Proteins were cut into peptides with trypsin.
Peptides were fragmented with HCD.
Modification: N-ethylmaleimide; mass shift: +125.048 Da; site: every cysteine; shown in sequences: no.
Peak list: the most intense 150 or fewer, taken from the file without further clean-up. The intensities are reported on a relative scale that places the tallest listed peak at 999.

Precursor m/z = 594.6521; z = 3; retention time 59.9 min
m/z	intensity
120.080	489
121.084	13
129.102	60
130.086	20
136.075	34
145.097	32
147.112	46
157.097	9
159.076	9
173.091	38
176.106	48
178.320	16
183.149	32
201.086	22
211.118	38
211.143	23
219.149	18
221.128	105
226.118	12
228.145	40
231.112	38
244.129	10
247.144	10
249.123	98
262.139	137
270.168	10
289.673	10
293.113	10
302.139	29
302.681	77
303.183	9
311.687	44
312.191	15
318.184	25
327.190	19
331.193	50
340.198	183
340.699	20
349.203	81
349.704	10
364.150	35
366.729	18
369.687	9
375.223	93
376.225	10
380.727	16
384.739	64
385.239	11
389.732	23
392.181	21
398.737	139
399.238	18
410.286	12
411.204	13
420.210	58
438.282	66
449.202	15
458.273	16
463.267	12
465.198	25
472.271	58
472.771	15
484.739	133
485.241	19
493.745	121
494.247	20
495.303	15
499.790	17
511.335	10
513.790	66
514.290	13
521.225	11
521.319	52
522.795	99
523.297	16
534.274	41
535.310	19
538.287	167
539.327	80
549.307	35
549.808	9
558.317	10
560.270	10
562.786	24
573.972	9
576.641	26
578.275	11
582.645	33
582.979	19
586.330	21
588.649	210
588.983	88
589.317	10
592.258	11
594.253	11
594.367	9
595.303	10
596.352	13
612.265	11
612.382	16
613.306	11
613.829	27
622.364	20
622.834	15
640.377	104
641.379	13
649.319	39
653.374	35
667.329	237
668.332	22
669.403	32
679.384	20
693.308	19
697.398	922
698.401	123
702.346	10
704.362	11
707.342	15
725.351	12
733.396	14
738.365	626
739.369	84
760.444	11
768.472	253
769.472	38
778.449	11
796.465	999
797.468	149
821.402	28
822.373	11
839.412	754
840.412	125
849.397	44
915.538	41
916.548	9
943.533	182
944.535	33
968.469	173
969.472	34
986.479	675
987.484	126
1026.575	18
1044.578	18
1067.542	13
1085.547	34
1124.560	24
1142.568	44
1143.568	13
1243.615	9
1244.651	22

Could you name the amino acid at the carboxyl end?
Lysine [K].

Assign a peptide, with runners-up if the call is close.
ARPITTGVFTAEYLDK [high]

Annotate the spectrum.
[(120.080, "immonium F"), (121.084, "immonium F iso1"), (129.102, "y1-H2O+"), (130.086, "y1-NH3+"), (136.075, "immonium Y"), (145.097, "TA-CO internal"), (147.112, "y1+"), (157.097, "GV internal"), (159.076, "TG internal"), (173.091, "TA internal"), (183.149, "PI-CO internal"), (201.086, "AE internal"), (211.118, "b2-NH3+"), (211.143, "PI internal"), (219.149, "VF-CO internal"), (221.128, "FT-CO internal"), (228.145, "b2+"), (231.112, "FT-H2O internal"), (244.129, "y2-H2O+"), (247.144, "VF internal"), (249.123, "FT internal"), (262.139, "y2+"), (270.168, "b5++"), (293.113, "EY internal"), (311.687, "b6-H2O++"), (312.191, "PIT internal"), (340.198, "b7-H2O++"), (340.699, "b7-H2O++ iso1"), (349.203, "b7++"), (349.704, "b7++ iso1"), (364.150, "AEY internal"), (369.687, "y6++"), (375.223, "y3+"), (376.225, "y3+ iso1"), (389.732, "b8-H2O++"), (392.181, "YLD internal"), (398.737, "b8++"), (399.238, "b8++ iso1"), (410.286, "a4+"), (411.204, "y7-H2O++"), (420.210, "y7++"), (438.282, "b4+"), (449.202, "FTAE internal"), (463.267, "b9-H2O++"), (465.198, "TAEY internal"), (472.271, "b9++"), (472.771, "b9++ iso1"), (484.739, "y8-H2O++"), (485.241, "y8-H2O++ iso1"), (493.745, "y8++"), (494.247, "y8++ iso1"), (511.335, "a5+"), (513.790, "b10-H2O++"), (514.290, "b10-H2O++ iso1"), (521.225, "EYLD internal"), (521.319, "b5-H2O+"), (522.795, "b10++"), (523.297, "b10++ iso1"), (534.274, "y9-H2O++"), (538.287, "y4+"), (539.327, "b5+"), (549.307, "b11-H2O++"), (549.808, "b11-H2O++ iso1"), (558.317, "b11++"), (562.786, "y10-H2O++"), (588.649, "parent-H2O+++"), (588.983, "parent-H2O+++ iso1"), (589.317, "parent-H2O+++ iso2"), (612.382, "a6+"), (613.306, "y11-H2O++"), (613.829, "b12-H2O++"), (622.364, "b6-H2O+"), (622.834, "b12++"), (640.377, "b6+"), (641.379, "b6+ iso1"), (649.319, "y5-H2O+"), (667.329, "y5+"), (668.332, "y5+ iso1"), (669.403, "a7+"), (679.384, "b7-H2O+"), (697.398, "b7+"), (698.401, "b7+ iso1"), (704.362, "b13++"), (738.365, "y6+"), (739.369, "y6+ iso1"), (768.472, "a8+"), (769.472, "a8+ iso1"), (778.449, "b8-H2O+"), (796.465, "b8+"), (797.468, "b8+ iso1"), (821.402, "y7-H2O+"), (839.412, "y7+"), (840.412, "y7+ iso1"), (915.538, "a9+"), (916.548, "a9+ iso1"), (943.533, "b9+"), (944.535, "b9+ iso1"), (968.469, "y8-H2O+"), (969.472, "y8-H2O+ iso1"), (986.479, "y8+"), (987.484, "y8+ iso1"), (1026.575, "b10-H2O+"), (1044.578, "b10+"), (1067.542, "y9-H2O+"), (1085.547, "y9+"), (1124.560, "y10-H2O+"), (1142.568, "y10+"), (1143.568, "y10+ iso1"), (1243.615, "y11+"), (1244.651, "b12+")]